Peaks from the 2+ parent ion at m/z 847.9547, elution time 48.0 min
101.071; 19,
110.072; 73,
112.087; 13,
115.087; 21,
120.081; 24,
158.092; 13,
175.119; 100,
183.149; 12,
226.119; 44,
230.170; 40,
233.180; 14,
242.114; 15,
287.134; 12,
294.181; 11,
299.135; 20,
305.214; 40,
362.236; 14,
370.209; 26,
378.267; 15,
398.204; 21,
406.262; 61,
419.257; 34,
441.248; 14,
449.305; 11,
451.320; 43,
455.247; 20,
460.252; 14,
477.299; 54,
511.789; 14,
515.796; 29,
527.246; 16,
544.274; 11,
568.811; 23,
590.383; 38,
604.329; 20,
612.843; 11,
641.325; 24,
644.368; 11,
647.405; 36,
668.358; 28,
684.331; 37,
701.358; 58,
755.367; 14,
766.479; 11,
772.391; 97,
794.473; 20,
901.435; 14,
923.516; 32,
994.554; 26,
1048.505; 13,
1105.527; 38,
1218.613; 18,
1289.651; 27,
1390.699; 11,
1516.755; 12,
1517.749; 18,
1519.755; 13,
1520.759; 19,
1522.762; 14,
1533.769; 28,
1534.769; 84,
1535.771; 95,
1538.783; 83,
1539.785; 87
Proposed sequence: (tmtpro)-TALGFEAPGSGVER
Assignment confidence: confident
PTMs: a TMTpro tag on the N-terminus; Monoisotopic mass: 1693.8960 Da; Precursor error: -0.7 ppm; Matched intensity: 49%; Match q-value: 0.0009; Source protein: m7GpppX diphosphatase (DCPS, Q96C86); Organism: Homo sapiens; Neutral mass: 1693.895 Da; Order not fixed by the main ion series: P8-S10, G11-E13
Annotation: y1 +R 175.119 | y4 +GVE 460.252 | y7 +PGS 701.358 | y8 +A 772.391 | y9 +E 901.435 | y10 +F 1048.505 | y11 +G 1105.527 | y12 +L 1218.613 | y13 +A 1289.651 | b1 +(tmtpro)-T 406.262 | b2 +A 477.299 | b3 +L 590.383 | b4 +G 647.405 | b5 +F 794.473 | b6 +E 923.516 | b7 +A 994.554 | y1-NH3 158.092 | y2-NH3 287.134 | y7-NH3 684.331 | y8-NH3 755.367 | a1 378.267 | a2 449.305 | a5 766.479 | int APG 226.119 | int PGS 242.114 | int PGSG 299.135 | int PGSGV 398.204 | int PGSGVE 527.246 | immonium R-NH3 112.087 | immonium F 120.081 | whole tag 305.214

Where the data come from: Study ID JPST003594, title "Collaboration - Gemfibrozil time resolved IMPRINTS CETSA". Sample species: Homo sapiens. Digestion: trypsin. Run on Q Exactive, fragmented with HCD.